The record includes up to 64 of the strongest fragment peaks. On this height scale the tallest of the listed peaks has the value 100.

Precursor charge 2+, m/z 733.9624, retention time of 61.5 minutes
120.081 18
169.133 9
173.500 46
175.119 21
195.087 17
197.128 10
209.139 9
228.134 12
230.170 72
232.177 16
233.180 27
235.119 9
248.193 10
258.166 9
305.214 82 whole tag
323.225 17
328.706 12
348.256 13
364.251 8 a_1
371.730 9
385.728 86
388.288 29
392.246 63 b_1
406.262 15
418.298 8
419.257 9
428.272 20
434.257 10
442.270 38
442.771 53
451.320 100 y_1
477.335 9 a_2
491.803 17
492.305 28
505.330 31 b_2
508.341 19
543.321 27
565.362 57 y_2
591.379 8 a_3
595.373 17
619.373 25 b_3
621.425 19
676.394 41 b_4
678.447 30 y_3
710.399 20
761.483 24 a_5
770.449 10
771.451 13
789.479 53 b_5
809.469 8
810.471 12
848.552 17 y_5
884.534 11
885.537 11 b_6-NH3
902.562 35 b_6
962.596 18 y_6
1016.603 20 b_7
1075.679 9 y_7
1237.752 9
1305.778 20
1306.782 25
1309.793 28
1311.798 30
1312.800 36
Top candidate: [TMTpro]-SINGLINK[TMTpro], 99%
Modified residues: a TMTpro tag on the N-terminus and a TMTpro tag on K8; Elemental formula: C53[13C]14H117N13[15N]4O18; Theoretical neutral mass: 1465.9114 Da; Precursor mass error: -0.8 ppm; Intensity explained: 40%; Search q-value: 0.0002; Precursor neutral mass: 1465.910 Da; Residues whose order the peaks leave open: none

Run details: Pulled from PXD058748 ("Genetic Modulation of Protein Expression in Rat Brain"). Source species: Rattus norvegicus. Sample conditions: material: whole brain. Proteins were proteolysed with trypsin. The mass spectrometer used was Orbitrap Fusion, with HCD as the fragmentation method.